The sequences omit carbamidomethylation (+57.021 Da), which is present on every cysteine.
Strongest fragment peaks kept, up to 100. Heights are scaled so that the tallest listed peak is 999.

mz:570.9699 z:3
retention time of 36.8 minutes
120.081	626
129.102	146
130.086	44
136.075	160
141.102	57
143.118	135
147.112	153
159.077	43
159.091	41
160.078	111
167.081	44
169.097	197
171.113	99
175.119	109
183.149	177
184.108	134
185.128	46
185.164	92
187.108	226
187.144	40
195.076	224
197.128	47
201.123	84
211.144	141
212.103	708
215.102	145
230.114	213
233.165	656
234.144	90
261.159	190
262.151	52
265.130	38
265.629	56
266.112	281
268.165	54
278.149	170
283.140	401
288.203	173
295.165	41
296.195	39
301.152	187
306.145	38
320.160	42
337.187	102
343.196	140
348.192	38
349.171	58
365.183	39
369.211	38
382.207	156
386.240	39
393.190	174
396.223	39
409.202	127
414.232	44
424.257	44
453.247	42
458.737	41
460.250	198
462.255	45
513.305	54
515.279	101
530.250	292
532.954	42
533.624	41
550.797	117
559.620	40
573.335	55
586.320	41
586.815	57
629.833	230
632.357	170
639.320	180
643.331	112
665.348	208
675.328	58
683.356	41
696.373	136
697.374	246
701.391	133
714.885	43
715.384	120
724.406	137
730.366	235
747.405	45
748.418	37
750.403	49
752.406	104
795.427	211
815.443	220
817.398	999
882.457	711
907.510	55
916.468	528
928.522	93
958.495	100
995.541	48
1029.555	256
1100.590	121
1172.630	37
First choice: NPAVASAALVSSLHMSR - almost certain, 99%
Formula: C72H123N23O23S; Monoisotopic mass: 1709.8883 Da; Intensity explained: 51%; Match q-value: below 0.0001; Source protein: Coatomer subunit gamma (NEZAVI_LOCUS12748, A0A9P0HLX3); Organism: Nezara viridula; Neutral mass: 1709.888 Da
Fragment matches: internal PA-CO (141.102), internal AV-CO (143.118), internal AS (159.077), internal PA (169.097), internal AV (171.113), y1 (175.119), a2 (184.108), internal AL (185.128), internal VS (187.108), b2-NH3 (195.076), internal SL (201.123), b2 (212.103), internal ASA (230.114), y2 (262.151), b3-H2O (265.130), y4²⁺ (265.629), b3-NH3 (266.112), internal PAV (268.165), b3 (283.140), internal ASAA (301.152), internal SAAL (343.196), b4-NH3 (365.183), b4 (382.207), y3 (393.190), y7²⁺ (409.202), b5 (453.247), y8²⁺ (458.737), y9²⁺ (515.279), y4 (530.250), y16³⁺ (532.954), y10²⁺ (550.797), y11²⁺ (586.320), y12²⁺ (629.833), y5 (643.331), y13²⁺ (665.348), y14²⁺ (714.885), y6 (730.366), y15²⁺ (750.403), y7 (817.398), y8 (916.468), y9 (1029.555), y10 (1100.590)

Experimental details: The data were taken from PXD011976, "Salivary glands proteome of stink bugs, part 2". Derived from Nezara viridula. Sample conditions: material: salivary glands; sex and stage: mature female; extract: soluble protein extract, trypsin digest. Protein digestion was performed with trypsin. Tandem mass spectra were obtained on Q Exactive Plus.